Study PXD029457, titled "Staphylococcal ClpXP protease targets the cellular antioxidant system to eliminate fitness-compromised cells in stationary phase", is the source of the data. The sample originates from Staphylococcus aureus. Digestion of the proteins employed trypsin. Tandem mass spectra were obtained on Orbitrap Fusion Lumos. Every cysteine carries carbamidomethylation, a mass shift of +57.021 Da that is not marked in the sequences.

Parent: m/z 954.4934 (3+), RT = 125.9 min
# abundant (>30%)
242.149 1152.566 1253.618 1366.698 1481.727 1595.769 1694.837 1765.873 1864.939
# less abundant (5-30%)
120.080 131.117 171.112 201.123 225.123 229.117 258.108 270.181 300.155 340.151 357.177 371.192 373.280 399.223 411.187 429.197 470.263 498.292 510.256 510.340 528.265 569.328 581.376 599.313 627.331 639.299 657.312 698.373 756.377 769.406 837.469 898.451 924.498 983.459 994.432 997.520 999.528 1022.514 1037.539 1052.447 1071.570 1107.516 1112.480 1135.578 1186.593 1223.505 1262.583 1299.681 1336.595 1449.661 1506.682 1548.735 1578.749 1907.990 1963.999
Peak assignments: y3 +LLK at 373.28 | y4 +H at 510.34 | y5 +A at 581.38 | y9 at 1037.54 | y10 +D at 1152.57 | y11 +T at 1253.62 | y12 +L at 1366.70 | y13 +D at 1481.73 | y14 +N at 1595.77 | y15 +V at 1694.84 | y16 +A at 1765.87 | y17 +V at 1864.94 | y18 +V at 1964.00 | b2 +IQ at 242.15 | b3 +E at 371.19 | b4 +V at 470.26 | b7 +EGL at 769.41 | b8 +E at 898.45 | b9 +V at 997.52 | y14-NH3 at 1578.75 | b2-NH3 at 225.12 | b6-NH3 at 639.30 | internal GL at 171.11 | internal EV-CO at 201.12 | internal EV at 229.12 | internal QE at 258.11 | internal VVA at 270.18 | internal EGL at 300.16 | internal QEV at 357.18 | internal VEGL at 399.22 | internal EGLE at 429.20
Leading candidate: IQEVEGLEVVAVNDLTDD(-h2o)DMLAHLLK
P(correct): 0.40
Next best: IQEVEGLEVVAVNDLTDDD(-h2o)MLAHLLK (confidence 0.40)
Precursor neutral mass: 2860.458 Da